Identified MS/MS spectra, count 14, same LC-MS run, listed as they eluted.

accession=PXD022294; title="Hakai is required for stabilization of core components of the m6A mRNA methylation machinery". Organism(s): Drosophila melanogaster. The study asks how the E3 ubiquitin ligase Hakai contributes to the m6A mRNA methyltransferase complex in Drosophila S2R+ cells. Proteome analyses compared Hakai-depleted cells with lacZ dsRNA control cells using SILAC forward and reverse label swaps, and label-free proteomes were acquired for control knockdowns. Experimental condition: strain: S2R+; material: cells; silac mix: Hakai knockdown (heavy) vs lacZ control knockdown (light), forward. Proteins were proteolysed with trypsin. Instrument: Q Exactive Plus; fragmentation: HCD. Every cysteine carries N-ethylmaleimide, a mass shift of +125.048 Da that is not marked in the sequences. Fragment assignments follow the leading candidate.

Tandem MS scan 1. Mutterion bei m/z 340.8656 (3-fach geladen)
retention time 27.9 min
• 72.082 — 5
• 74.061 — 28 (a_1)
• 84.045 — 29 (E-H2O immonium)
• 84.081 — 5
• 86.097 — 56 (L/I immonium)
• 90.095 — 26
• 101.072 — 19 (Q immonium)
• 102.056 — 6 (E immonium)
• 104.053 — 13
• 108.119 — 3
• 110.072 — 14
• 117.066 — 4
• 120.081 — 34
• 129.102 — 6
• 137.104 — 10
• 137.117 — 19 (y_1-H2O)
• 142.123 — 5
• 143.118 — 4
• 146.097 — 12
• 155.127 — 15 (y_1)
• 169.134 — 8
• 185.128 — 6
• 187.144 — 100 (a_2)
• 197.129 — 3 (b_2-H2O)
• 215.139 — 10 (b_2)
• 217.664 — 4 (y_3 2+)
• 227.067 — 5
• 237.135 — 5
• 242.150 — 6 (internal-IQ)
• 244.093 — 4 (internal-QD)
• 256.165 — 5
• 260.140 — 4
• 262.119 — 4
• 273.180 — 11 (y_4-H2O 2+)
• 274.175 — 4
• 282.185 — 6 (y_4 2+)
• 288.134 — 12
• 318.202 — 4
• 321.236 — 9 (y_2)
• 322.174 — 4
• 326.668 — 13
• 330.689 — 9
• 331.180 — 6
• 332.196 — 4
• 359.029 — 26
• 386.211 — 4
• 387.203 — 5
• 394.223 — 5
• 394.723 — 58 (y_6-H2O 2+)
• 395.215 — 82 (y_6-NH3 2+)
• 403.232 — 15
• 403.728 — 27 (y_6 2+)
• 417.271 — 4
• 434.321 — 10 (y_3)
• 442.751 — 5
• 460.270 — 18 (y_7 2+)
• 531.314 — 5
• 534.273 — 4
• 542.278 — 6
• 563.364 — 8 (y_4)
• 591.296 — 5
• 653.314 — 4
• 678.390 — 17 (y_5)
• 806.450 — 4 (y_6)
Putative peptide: TIQDEIR[+10.0083]K[+8.0142]
Conf.: very strong
Could also be: -
Chemical formula: C30[13C]12H75N7[15N]6O15
Calculated monoisotopic mass: 1019.5730 Da
Bonds covered: 7 of 7
Taxon: Drosophila melanogaster
Observed mass: 1019.575 Da
Order taken from the database: none

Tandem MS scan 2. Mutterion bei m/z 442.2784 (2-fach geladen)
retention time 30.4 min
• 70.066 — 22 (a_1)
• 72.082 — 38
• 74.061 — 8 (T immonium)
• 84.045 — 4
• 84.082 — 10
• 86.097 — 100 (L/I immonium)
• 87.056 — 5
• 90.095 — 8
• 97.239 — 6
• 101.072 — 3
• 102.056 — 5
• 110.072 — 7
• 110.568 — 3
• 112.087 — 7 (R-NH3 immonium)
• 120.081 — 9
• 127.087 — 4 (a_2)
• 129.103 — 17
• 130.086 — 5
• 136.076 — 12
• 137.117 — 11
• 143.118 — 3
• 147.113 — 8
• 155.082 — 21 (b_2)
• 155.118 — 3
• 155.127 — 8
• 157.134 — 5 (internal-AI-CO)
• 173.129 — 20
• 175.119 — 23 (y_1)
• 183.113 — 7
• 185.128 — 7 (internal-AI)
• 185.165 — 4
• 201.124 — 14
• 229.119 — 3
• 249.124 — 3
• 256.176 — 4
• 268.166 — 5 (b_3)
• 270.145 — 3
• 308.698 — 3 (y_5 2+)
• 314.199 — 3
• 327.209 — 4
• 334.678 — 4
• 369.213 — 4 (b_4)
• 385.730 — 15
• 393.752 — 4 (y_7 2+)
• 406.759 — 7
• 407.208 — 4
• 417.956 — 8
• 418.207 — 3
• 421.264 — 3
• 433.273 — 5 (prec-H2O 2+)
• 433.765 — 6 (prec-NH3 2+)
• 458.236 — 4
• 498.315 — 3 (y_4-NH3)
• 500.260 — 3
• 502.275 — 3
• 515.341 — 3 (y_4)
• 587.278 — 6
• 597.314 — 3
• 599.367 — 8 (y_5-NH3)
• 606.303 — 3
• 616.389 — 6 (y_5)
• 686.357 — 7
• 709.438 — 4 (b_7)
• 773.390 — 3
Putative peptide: [+26.0157]-AGITAIRR
Conf.: strong
Could also be: -
Calculated monoisotopic mass: 882.5399 Da
Bonds covered: 5 of 7
Taxon: Drosophila melanogaster
Observed mass: 882.542 Da
Order taken from the database: A5-R7

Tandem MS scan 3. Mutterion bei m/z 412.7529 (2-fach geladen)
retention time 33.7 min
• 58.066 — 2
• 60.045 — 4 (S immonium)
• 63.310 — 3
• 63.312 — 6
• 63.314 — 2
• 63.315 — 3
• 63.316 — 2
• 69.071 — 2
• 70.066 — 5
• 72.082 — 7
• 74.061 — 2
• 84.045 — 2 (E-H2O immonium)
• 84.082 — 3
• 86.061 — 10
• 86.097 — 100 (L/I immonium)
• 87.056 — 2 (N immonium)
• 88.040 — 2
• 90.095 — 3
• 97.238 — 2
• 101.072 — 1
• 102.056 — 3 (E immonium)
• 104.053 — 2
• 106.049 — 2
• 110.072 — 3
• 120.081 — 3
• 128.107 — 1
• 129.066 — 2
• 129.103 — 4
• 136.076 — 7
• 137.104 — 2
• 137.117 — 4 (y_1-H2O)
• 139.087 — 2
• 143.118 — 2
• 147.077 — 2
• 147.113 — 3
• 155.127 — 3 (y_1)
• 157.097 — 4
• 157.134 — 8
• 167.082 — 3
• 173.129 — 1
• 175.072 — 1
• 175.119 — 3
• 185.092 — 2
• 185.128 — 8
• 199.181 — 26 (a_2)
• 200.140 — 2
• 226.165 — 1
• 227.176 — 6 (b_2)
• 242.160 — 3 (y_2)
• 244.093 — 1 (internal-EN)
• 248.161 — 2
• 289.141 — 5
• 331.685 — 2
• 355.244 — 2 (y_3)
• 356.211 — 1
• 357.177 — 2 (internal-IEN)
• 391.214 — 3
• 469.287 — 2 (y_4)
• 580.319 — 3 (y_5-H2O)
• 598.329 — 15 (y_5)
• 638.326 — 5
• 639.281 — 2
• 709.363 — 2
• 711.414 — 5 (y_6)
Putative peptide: IIENLSK[+8.0142]
Conf.: strong
Could also be: -
Chemical formula: C30[13C]6H65N7[15N]2O12
Calculated monoisotopic mass: 823.4895 Da
Bonds covered: 6 of 6
Taxon: Drosophila melanogaster
Observed mass: 823.491 Da
Order taken from the database: none

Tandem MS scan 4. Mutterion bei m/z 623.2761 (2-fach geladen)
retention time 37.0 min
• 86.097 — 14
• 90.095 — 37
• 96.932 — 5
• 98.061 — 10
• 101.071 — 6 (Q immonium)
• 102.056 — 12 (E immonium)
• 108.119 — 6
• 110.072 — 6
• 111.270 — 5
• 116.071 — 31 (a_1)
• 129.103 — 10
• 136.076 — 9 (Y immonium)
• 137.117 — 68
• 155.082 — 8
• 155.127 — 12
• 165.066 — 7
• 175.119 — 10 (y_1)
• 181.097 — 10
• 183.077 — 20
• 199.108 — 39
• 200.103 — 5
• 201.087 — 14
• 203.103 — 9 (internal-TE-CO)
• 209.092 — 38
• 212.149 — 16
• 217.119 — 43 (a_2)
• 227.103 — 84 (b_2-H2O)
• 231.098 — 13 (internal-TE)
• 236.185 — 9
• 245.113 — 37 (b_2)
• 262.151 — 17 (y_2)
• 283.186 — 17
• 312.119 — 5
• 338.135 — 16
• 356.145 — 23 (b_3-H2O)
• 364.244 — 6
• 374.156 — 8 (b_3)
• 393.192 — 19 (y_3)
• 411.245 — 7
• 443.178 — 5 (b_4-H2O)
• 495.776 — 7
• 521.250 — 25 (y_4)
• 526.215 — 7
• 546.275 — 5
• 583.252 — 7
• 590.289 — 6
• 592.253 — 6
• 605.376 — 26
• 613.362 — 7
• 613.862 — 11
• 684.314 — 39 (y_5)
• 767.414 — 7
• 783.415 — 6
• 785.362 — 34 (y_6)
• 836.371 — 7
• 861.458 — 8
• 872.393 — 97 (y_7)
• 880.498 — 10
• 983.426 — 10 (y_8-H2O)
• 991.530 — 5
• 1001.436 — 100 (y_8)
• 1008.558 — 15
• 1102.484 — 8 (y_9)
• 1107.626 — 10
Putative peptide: [+42.0106]-TTESTYQMSR
Conf.: strong
Could also be: -
Chemical formula: C50H80N14O21S
Calculated monoisotopic mass: 1244.5343 Da
Bonds covered: 9 of 9
Taxon: Drosophila melanogaster
Observed mass: 1244.538 Da
Order taken from the database: none

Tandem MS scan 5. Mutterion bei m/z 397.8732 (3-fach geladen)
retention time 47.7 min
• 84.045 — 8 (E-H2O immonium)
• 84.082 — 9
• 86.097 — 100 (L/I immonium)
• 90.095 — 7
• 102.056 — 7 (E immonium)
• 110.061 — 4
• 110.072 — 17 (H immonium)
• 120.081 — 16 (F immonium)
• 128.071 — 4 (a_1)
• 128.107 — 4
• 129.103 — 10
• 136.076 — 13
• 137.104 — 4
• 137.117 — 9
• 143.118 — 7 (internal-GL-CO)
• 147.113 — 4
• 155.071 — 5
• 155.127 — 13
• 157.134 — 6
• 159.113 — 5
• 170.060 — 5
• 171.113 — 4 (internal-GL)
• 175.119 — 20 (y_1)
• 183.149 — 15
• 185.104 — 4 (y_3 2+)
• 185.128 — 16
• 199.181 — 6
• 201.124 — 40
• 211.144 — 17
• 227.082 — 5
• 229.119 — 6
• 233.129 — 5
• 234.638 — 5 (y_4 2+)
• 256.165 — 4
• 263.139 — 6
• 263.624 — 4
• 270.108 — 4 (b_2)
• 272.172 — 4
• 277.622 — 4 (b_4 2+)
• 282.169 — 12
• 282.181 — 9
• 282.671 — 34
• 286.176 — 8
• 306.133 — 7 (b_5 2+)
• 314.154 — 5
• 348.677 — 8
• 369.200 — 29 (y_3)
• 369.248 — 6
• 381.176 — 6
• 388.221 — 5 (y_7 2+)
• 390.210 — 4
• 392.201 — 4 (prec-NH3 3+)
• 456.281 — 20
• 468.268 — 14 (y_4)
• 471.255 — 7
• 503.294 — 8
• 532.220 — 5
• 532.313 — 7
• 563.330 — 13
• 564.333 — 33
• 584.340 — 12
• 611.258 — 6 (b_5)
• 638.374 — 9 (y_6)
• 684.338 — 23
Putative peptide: [+26.0157]-ENFHGLVGHR
Conf.: strong
Could also be: -
Calculated monoisotopic mass: 1190.5945 Da
Bonds covered: 7 of 9
Observed mass: 1190.598 Da
Order taken from the database: E1-N2, G8-H9

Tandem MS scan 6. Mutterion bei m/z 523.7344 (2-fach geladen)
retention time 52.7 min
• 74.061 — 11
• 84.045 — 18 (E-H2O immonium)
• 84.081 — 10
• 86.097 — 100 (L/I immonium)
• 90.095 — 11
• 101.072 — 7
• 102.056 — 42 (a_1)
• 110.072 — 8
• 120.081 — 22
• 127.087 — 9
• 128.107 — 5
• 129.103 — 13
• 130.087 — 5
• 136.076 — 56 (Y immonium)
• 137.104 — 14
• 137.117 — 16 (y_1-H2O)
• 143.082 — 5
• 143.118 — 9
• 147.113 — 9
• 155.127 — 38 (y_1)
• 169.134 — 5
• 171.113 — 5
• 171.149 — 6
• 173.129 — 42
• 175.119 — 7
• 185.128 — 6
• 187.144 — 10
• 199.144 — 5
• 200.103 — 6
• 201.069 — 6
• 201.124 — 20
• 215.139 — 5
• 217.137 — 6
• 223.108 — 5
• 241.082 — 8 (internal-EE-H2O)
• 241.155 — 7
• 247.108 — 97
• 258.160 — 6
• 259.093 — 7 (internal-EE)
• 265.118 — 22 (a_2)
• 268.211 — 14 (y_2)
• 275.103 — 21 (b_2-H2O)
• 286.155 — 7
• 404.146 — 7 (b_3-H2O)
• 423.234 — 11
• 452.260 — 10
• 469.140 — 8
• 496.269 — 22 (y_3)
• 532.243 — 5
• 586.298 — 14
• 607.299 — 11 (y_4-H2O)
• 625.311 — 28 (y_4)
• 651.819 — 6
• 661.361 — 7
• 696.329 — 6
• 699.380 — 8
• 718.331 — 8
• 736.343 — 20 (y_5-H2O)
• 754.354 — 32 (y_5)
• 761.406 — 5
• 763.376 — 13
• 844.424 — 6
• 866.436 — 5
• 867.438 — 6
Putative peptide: EYEECIK[+8.0142]
Conf.: very strong
Could also be: -
Chemical formula: C39[13C]6H67N7[15N]2O17S
Calculated monoisotopic mass: 1045.4518 Da
Bonds covered: 5 of 6
Taxon: Drosophila melanogaster
Observed mass: 1045.454 Da
Order taken from the database: E1-Y2

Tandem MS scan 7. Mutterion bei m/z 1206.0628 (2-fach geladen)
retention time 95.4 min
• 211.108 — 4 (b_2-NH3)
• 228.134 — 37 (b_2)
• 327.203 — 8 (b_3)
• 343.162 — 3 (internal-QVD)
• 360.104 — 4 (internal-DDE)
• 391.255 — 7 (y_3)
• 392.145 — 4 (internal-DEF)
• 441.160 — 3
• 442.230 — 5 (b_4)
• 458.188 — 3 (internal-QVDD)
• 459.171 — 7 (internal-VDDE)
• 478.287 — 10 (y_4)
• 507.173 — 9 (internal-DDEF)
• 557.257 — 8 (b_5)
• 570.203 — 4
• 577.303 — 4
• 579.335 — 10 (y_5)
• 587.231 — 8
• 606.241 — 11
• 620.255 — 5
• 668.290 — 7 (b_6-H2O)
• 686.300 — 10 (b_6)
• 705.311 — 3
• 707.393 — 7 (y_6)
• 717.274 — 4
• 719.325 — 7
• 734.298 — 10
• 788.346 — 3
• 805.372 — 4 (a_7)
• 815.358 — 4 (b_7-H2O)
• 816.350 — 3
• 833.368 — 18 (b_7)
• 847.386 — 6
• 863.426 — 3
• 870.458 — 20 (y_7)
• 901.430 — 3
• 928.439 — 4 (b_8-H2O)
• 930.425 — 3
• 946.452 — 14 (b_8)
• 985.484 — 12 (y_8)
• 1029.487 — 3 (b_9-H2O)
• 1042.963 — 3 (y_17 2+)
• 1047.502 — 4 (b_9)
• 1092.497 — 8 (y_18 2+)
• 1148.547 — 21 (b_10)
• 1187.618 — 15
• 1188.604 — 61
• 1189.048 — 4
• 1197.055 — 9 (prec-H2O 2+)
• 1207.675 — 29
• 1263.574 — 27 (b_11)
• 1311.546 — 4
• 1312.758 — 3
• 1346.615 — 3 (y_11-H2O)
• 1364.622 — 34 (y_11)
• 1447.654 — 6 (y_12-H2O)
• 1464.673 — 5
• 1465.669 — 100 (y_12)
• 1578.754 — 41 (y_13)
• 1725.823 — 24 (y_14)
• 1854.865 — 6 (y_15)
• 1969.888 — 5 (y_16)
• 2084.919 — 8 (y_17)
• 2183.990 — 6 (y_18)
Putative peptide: VQVDDEFITTDYDYQTSHVK[+8.0142]
Conf.: very strong
Could also be: -
Chemical formula: C100[13C]6H155N23[15N]2O39
Calculated monoisotopic mass: 2410.1056 Da
Bonds covered: 16 of 19
Taxon: Drosophila melanogaster
Observed mass: 2410.111 Da
Order taken from the database: V1-Q2, H18-K20

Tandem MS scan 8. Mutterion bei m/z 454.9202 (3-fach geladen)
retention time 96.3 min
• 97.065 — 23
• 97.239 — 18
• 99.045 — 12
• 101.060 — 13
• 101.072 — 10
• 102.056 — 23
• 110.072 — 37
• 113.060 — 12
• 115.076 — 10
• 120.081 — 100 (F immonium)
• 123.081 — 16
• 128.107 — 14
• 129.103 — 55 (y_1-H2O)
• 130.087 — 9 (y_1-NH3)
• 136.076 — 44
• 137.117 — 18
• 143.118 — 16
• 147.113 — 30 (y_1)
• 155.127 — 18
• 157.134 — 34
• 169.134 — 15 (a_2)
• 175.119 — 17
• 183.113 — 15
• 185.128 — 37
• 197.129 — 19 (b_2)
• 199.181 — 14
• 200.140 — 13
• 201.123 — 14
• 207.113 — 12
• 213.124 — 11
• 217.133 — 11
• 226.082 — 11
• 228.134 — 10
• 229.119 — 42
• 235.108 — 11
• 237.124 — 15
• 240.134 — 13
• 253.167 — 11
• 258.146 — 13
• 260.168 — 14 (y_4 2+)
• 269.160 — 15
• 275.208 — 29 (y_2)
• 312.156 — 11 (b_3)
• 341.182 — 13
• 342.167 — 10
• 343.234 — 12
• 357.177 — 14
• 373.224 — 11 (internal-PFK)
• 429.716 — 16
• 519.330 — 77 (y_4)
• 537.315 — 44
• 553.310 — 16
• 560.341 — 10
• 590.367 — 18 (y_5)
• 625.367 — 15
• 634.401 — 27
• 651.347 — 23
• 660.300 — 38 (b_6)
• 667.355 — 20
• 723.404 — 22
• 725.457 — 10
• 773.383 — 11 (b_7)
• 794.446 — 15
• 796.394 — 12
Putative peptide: PVDFSNLAPFKK
Conf.: very strong
Could also be: -
Chemical formula: C65H99N15O17
Calculated monoisotopic mass: 1361.7343 Da
Bonds covered: 7 of 11
Taxon: Drosophila melanogaster
Observed mass: 1361.739 Da
Order taken from the database: P1-V2, F4-N6, P9-F10

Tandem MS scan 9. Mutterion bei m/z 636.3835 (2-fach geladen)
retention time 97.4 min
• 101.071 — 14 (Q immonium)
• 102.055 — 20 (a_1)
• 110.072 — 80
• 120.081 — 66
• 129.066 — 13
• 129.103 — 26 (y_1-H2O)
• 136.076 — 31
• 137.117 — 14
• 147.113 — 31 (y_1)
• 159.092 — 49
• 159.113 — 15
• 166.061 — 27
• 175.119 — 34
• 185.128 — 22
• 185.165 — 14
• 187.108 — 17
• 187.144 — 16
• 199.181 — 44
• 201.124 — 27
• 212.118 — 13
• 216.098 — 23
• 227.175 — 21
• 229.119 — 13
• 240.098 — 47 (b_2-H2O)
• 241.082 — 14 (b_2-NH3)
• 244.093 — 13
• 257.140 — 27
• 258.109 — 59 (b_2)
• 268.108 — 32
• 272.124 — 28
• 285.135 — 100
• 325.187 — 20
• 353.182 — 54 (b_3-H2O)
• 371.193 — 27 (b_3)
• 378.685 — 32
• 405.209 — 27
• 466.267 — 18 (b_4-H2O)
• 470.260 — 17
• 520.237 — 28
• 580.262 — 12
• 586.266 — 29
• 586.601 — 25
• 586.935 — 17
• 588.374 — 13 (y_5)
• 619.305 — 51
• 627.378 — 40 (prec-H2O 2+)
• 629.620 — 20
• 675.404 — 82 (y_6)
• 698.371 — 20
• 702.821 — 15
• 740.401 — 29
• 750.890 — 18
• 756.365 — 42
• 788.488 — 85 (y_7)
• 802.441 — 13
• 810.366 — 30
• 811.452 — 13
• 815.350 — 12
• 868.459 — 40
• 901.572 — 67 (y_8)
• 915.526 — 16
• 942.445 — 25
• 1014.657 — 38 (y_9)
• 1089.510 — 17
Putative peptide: Q[+0.9840]QILLSTQLVK
Conf.: strong
Could also be: QQ[+0.9840]ILLSTQLVK (very weak)
Same sequence; the site is what is uncertain.
Chemical formula: C57H102N14O18
Calculated monoisotopic mass: 1270.7497 Da
Bonds covered: 6 of 10
Observed mass: 1270.752 Da
Order taken from the database: Q1-Q2, T7-V10

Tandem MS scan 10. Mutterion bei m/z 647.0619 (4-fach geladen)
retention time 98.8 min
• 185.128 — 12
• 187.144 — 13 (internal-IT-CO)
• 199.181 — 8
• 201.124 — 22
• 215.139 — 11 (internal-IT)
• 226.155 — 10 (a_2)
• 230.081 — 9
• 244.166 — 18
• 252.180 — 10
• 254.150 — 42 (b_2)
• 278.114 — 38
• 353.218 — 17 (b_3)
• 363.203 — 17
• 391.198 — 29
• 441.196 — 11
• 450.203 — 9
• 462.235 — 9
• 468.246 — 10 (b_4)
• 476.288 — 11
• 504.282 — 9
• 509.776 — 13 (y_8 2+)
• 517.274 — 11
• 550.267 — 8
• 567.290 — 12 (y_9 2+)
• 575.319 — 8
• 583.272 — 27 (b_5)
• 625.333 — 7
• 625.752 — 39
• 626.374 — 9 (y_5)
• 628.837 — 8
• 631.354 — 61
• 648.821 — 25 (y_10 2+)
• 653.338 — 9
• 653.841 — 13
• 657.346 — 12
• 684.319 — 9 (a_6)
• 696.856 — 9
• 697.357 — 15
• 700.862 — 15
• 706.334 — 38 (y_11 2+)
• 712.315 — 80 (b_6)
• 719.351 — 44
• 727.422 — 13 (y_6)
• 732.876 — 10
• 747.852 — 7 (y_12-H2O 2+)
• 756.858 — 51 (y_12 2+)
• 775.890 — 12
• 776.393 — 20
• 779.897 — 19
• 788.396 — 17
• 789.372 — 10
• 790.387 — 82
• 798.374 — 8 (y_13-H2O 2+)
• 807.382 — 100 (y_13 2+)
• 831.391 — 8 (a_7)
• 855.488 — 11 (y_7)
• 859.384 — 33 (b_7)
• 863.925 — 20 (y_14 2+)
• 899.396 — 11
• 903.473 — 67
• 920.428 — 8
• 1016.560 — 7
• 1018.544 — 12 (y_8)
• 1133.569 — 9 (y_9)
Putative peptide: [+26.0157]-VQVDDEFITTDYDYQTSHVKR
Conf.: strong
Could also be: -
Calculated monoisotopic mass: 2584.2082 Da
Bonds covered: 15 of 20
Taxon: Drosophila melanogaster
Observed mass: 2584.218 Da
Order taken from the database: V1-Q2, S17-R21

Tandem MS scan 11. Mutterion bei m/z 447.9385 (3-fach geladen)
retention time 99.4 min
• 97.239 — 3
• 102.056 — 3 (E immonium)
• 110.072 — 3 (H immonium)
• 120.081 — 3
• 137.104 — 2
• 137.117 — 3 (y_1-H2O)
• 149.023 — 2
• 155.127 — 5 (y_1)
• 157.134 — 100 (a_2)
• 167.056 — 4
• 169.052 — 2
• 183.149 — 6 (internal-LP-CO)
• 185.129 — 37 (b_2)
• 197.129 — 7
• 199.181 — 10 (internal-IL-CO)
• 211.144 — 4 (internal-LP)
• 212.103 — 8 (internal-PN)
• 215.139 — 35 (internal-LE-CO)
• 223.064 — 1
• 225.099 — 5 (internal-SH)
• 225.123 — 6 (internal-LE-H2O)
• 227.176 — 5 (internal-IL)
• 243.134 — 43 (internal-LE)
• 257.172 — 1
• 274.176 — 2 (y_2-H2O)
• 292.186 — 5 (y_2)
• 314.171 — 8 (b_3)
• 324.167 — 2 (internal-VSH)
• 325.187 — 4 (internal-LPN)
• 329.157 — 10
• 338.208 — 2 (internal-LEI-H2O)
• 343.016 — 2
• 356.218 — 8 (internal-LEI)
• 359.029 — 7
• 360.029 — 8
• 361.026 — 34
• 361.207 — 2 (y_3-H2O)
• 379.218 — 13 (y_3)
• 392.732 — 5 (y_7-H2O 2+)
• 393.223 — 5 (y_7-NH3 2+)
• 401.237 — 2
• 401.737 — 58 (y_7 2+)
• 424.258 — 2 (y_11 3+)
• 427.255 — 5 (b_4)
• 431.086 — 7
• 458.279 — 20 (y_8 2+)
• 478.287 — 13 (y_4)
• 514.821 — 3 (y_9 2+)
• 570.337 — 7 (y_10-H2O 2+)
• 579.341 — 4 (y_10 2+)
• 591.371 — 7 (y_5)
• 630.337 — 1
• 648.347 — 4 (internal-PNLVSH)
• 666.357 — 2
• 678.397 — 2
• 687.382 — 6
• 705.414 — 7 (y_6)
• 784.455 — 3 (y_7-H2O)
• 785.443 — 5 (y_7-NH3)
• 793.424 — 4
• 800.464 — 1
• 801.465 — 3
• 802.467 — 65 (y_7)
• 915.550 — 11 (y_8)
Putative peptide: ALEILPNLVSHK[+8.0142]
Conf.: very strong
Could also be: -
Chemical formula: C55[13C]6H104N14[15N]2O17
Calculated monoisotopic mass: 1340.7907 Da
Bonds covered: 11 of 11
Taxon: Drosophila melanogaster
Observed mass: 1340.794 Da
Order taken from the database: none

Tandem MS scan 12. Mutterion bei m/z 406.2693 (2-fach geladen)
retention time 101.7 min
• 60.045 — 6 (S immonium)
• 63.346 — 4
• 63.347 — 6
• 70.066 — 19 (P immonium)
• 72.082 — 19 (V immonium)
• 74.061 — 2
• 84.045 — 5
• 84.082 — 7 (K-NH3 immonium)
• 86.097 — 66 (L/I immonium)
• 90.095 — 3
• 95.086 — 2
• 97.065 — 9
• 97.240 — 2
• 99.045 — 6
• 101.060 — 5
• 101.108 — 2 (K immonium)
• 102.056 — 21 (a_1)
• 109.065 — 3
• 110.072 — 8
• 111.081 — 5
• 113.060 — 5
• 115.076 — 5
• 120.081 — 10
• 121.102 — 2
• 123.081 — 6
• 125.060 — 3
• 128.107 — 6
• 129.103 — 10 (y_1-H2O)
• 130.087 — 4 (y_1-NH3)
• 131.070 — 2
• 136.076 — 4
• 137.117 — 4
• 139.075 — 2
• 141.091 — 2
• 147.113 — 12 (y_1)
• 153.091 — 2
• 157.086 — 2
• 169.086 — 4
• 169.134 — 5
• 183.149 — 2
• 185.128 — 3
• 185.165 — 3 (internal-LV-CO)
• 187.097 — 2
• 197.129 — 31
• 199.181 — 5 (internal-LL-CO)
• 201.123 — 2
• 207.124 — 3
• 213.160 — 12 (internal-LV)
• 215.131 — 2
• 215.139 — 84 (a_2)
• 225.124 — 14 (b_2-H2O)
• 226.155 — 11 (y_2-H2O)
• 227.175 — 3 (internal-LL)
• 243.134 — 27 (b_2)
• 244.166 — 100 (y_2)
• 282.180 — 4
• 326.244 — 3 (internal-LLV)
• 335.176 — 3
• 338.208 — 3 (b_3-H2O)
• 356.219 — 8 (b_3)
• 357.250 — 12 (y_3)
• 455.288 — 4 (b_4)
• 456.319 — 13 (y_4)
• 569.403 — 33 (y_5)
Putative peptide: [+42.0106]-SLLVIPK
Conf.: strong
Could also be: -
Chemical formula: C39H70N8O10
Calculated monoisotopic mass: 810.5215 Da
Bonds covered: 5 of 6
Taxon: Drosophila melanogaster
Observed mass: 810.524 Da
Order taken from the database: S1-L2

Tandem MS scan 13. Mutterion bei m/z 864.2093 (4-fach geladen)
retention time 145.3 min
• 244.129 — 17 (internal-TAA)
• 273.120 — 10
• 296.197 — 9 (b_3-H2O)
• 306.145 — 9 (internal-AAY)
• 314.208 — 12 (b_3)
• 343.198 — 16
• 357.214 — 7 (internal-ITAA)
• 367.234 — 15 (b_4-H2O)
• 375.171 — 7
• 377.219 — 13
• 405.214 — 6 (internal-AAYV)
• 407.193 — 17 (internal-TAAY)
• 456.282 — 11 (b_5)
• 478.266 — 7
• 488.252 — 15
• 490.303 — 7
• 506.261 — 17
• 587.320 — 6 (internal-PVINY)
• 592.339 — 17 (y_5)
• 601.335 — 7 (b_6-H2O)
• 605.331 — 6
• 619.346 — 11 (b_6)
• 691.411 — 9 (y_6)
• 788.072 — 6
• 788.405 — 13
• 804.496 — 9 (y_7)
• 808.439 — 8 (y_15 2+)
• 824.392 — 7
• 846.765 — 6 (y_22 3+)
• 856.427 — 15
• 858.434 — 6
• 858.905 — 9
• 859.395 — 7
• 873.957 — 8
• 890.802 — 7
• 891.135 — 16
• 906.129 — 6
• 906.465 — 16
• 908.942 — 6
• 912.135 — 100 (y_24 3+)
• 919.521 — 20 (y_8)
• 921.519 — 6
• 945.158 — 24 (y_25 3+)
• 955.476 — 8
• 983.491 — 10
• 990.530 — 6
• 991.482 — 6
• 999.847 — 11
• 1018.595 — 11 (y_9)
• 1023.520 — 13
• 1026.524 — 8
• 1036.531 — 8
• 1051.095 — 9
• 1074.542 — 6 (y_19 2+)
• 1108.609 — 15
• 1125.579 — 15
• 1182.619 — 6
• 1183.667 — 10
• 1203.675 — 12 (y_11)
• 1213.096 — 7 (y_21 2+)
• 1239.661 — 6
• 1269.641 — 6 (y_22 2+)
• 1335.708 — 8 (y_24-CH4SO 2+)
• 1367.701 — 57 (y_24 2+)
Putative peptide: VITAAYVPVINYHTM[+15.9949]FPDSINAVDLVTSTRK picked at isotope +2
Conf.: very strong
Could also be: -
Chemical formula: C156H247N39O47S
Calculated monoisotopic mass: 3450.7857 Da
Bonds covered: 14 of 30
Taxon: Drosophila melanogaster
Observed mass: 3452.808 Da (M+2 peak)
Order taken from the database: V1-T3, P8-V9, N11-Y12, H13-F16, P17-I20, N21-A22, T27-K31

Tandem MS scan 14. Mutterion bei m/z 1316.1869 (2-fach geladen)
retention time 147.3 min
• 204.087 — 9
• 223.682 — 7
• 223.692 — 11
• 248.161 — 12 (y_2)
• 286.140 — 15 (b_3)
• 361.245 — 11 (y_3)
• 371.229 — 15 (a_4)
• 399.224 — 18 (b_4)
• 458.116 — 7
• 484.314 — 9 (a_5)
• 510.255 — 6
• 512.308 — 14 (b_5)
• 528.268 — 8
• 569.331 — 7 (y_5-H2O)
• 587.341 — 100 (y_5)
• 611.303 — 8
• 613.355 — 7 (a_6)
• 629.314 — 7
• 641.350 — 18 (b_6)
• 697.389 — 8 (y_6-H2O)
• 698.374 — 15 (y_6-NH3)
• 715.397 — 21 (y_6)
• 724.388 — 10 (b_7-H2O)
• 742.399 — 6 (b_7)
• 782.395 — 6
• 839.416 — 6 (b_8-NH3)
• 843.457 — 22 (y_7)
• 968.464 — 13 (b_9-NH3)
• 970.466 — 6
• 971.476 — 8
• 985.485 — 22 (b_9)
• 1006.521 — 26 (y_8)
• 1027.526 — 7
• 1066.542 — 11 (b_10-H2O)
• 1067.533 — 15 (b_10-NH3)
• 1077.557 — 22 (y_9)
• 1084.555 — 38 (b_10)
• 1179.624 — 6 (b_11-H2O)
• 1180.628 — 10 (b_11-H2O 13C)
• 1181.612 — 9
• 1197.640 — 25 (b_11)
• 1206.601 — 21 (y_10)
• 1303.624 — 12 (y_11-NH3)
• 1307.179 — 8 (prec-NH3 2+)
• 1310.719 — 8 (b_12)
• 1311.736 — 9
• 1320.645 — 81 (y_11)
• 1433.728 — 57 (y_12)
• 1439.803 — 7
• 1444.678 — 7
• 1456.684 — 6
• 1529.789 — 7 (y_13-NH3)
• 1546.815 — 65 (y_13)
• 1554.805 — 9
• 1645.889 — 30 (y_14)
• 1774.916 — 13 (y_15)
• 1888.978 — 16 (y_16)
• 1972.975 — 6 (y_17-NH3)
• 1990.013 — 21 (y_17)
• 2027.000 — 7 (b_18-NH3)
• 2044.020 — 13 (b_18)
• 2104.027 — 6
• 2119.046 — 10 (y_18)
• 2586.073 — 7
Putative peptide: LGDILETNEVLLNEAYQQPELTK picked at isotope +1
Conf.: very strong
Could also be: -
Chemical formula: C116H188N28O41
Calculated monoisotopic mass: 2629.3487 Da
Bonds covered: 18 of 22
Taxon: Drosophila melanogaster
Observed mass: 2630.359 Da (M+1 peak)
Order taken from the database: L1-D3, P19-E20, T22-K23